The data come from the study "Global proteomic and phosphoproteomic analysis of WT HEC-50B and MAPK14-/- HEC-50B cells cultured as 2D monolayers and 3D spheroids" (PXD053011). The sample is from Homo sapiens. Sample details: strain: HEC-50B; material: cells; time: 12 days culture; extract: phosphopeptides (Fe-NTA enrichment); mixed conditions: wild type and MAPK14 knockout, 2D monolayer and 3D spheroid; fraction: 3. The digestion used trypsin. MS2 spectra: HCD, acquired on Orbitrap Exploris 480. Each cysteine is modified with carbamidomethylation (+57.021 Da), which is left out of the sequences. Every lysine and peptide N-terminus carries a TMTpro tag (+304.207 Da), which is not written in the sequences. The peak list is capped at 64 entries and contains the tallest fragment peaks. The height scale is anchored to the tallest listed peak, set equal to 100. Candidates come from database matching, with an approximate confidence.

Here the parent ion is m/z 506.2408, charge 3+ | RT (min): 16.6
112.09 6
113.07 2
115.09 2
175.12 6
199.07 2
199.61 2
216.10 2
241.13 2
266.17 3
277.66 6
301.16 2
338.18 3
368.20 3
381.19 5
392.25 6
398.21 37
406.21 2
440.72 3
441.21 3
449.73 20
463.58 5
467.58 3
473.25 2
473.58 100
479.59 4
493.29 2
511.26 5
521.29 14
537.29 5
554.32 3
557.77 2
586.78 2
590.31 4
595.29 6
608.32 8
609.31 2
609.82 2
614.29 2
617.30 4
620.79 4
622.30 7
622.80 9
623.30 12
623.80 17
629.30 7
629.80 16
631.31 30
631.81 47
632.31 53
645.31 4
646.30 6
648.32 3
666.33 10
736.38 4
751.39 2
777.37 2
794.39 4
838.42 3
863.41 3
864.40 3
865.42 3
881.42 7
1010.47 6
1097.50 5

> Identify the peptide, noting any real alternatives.
SESQERPGS[Phospho]R
Certainty: firm
Other contenders: n/a

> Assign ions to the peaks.
473.58 is prec-H3PO4^3, 398.21 is y4-H3PO4, 449.73 is y8-H3PO4^2, 521.29 is b2, 608.32 is b3, 392.25 is b1, 175.12 is y1, 112.09 is imm. R-NH3, 277.66 is y5-H3PO4^2, 511.26 is b6^2, 590.31 is b3-H2O, 736.38 is b4, 554.32 is y5-H3PO4, 865.42 is b5, 301.16 is y3-H3PO4, 406.21 is y7-H3PO4^2, 493.29 is a2, 199.61 is y4-H3PO4^2

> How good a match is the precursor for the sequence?
Calculated m/z: 506.2407; error: +0.2 ppm.

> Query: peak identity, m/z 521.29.
Assignment for m/z 521.29: b2, i.e. the first 2 residues (SE), charge 1+.

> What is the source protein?
La-related protein 1B (LARP1B, Q659C4), residues 88 to 97.

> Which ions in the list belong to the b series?
b1, b2, b3, b4, b5 and b6.